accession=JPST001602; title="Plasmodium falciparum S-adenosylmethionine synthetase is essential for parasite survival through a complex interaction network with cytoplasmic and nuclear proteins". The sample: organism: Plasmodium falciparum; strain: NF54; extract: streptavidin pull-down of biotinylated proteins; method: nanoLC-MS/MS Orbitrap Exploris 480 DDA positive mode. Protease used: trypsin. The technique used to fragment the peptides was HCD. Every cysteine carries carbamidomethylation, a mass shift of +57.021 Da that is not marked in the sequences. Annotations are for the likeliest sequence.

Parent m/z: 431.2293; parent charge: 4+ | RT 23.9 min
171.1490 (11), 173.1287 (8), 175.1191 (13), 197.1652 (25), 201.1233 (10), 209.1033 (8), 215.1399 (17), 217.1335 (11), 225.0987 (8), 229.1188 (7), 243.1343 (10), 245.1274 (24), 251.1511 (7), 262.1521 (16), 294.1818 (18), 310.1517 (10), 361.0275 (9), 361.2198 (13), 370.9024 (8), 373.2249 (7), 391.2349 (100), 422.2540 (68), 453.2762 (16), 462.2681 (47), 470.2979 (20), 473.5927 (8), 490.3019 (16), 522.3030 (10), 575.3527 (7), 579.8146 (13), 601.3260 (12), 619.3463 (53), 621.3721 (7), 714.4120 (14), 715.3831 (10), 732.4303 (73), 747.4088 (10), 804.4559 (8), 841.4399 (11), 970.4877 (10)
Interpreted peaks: [(841.44, "y7+"), (970.49, "y8+"), (473.59, "y12+++")]
Proposed peptide: MTAHIVVEDETHIVK 60% or another sequence or form 40%
Precursor neutral mass: 1720.888 Da
Probably co-isolated: KIEVPFK, charge 2, m/z 430.77; its peaks: y2+ 294.18, y3+ 391.23, b4+ 470.30, y4+ 490.30, y5+ 619.35, y6+ 732.43